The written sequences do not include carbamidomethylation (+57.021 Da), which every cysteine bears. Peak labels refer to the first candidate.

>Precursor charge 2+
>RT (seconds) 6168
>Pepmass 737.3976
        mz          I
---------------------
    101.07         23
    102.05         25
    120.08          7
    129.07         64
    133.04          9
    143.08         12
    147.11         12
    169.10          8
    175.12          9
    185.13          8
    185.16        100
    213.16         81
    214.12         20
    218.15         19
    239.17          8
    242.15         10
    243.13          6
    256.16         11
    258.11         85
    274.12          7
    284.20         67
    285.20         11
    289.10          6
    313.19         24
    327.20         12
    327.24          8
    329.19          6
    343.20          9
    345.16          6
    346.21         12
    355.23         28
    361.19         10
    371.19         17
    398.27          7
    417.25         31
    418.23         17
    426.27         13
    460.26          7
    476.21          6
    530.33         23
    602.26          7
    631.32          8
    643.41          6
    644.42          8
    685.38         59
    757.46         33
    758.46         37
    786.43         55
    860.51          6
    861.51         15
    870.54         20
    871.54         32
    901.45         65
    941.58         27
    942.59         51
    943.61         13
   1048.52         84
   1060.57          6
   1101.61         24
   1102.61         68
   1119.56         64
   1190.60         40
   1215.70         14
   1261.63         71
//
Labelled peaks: 120.08 = immonium F; 143.08 = internal AA; 169.10 = internal PA; 175.12 = y_1+; 185.13 = internal IA; 185.16 = a_2+; 213.16 = b_2+; 214.12 = internal AAA; 256.16 = internal IAA; 284.20 = b_3+; 327.24 = a_4+; 355.23 = b_4+; 361.19 = internal AAAF; 398.27 = a_5+; 426.27 = b_5+; 631.32 = y_12++; 685.38 = y_6+; 786.43 = y_7+; 901.45 = y_8+; 1048.52 = y_9+; 1119.56 = y_10+; 1190.60 = y_11+; 1261.63 = y_12+
Shortlist:
#1 VIAAAFDTPAVGWR (confident, 99%)
Calculated monoisotopic mass: 1472.7776 Da
Mass error: +2.1 ppm
Matched intensity: 50%
Precursor neutral mass: 1472.781 Da
Stretches of unproven order: V1-I2, P9-W13
Another precursor seems to contribute: GAELCAINILAQAK, 2+, precursor 736.40. Ions: 129.07 = b_2+; 147.11 = y_1+; 218.15 = y_2+; 258.11 = b_3+; 346.21 = y_3+; 371.19 = b_4+; 417.25 = y_4+; 530.33 = y_5+; 602.26 = b_6+; 643.41 = y_6+; 757.46 = y_7+; 870.54 = y_8+; 941.58 = y_9+; 1101.61 = y_10+

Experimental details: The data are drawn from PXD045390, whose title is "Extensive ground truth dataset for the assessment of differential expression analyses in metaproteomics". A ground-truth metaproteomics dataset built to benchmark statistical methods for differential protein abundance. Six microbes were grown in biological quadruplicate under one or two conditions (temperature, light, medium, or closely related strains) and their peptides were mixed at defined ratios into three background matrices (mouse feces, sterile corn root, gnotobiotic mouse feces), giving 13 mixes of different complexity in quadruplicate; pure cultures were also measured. The digest was prepared with trypsin. Recorded with HCD fragmentation (instrument: Orbitrap Exploris 480).